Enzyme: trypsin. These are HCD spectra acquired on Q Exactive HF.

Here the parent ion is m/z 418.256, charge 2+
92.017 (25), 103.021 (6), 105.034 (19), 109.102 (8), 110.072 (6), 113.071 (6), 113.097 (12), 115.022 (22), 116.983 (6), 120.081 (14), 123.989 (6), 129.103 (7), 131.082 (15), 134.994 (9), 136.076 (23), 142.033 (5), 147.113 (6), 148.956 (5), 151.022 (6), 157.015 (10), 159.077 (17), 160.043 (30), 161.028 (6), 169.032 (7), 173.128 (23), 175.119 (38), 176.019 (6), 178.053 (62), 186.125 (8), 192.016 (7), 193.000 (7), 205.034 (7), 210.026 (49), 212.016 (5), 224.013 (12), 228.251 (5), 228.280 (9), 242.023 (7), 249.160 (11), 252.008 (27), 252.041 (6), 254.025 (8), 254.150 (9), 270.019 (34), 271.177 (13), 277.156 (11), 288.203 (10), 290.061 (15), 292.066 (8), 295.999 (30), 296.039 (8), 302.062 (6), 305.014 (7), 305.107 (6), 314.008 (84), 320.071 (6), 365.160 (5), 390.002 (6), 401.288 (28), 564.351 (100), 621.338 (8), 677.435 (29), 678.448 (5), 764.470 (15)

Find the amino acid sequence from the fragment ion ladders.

The 2+ precursor ion, m/z 418.256, has neutral mass 834.497 Da.

y ladder, read from the C-terminal end, beginning with water plus a proton (19.018):
y1 175.119: +156.101 = R
y2 288.203: +113.084 = L/I
y3 401.288: +113.085 = L/I
y4 564.351: +163.063 = Y
y5 677.435: +113.084 = L/I
y6 764.470: +87.035 = S
Subtract the last y ion from the whole peptide (MH+): 71.03 = A

Sequence matched: ASIYILR (theoretical mass 834.496 Da). Telling L from I takes more than these masses.

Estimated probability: 99%
Explained peaks: 175.119 (y_1), 288.203 (y_2), 401.288 (y_3), 564.351 (y_4), 677.435 (y_5), 764.470 (y_6), 159.077 (b_2), 271.177 (y_2-NH3), 254.150 (b_3-H2O), 131.082 (a_2), 136.076 (imm. Y)